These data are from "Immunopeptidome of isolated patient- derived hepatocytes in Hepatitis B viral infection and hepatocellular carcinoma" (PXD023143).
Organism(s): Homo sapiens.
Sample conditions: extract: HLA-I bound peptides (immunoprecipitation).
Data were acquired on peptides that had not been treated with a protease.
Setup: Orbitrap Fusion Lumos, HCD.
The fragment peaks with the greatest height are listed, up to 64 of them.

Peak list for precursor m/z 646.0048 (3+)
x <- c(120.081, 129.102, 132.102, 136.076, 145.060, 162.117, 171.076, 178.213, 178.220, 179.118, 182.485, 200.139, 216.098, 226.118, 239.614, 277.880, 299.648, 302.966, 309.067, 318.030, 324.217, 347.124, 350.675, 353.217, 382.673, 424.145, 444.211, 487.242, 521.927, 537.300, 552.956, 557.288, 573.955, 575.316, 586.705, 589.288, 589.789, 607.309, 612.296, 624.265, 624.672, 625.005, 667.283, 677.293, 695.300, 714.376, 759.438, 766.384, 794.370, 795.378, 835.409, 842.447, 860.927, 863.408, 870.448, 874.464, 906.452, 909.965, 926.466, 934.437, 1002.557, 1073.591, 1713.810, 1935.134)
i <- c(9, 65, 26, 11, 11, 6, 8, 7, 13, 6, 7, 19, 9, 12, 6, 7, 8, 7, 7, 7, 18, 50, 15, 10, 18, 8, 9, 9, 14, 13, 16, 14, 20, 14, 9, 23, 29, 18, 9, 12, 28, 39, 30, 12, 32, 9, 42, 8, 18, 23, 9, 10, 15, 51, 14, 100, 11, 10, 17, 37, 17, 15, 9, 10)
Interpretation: M(ox)ERYAPVAKDLASRDVV (confident)
Formula: C83H138N24O27S
Calculated mass: 1934.9884 Da
Mass error: +2.2 ppm
Share of listed intensity explained: 45%
Backbone bonds with an ion: 8 of 16
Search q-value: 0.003
Neutral mass: 1934.993 Da
Ion assignments:
- 136.076: Imm-Y
- 382.673: b6^2
- 537.300: y10^2
- 575.316: y5
- 589.288: b10^2
- 589.789: b10^2 isotope
- 624.672: parent-CH4SO^3
- 625.005: parent-CH4SO^3 isotope
- 667.283: b5
- 759.438: y7
- 835.409: a7
- 863.408: b7
- 870.448: b8-CH4SO
- 874.464: y8
- 906.452: a8
- 909.965: b16^2
- 934.437: b8
- 1002.557: y9
- 1073.591: y10